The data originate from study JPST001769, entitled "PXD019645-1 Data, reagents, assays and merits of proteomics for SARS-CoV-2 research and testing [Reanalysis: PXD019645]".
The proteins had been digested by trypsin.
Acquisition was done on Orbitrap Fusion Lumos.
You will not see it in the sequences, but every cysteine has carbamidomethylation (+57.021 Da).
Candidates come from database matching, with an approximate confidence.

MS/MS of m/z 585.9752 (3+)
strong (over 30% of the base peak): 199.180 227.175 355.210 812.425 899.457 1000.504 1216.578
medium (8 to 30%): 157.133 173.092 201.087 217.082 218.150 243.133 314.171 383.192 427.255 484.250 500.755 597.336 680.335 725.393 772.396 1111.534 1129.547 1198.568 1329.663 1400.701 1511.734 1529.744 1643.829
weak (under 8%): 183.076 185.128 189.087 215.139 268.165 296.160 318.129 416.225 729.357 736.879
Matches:
1. LLEAISETSSQLEHAK - 0.99
PTMs: none | Chemical formula: C75H126N20O28 | Theoretical neutral mass: 1754.9050 Da | Precursor mass error: -0.7 ppm | Cleavages seen: 13 of 15 | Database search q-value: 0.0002 | Observed mass: 1754.904 Da | Residues the ladder does not order: A15-K16
Peak assignments:
157.13 int AI-CO
173.09 int EA-CO
183.08 int EA-H2O
185.13 int AI
189.09 int TS
199.18 a2+
201.09 int EA
215.14 int LE-CO
217.08 int SE
218.15 y2+
227.18 b2+
243.13 int LE
296.16 int LEA-H2O
314.17 int LEA
318.13 int SET
355.21 y3+
427.26 b4+
484.25 y4+
500.76 y9++
597.34 y5+
725.39 y6+
812.43 y7+
899.46 y8+
1000.50 y9+
1111.53 y10-H2O+
1129.55 y10+
1198.57 y11-H2O+
1216.58 y11+
1329.66 y12+
1400.70 y13+
1511.73 y14-H2O+
1529.74 y14+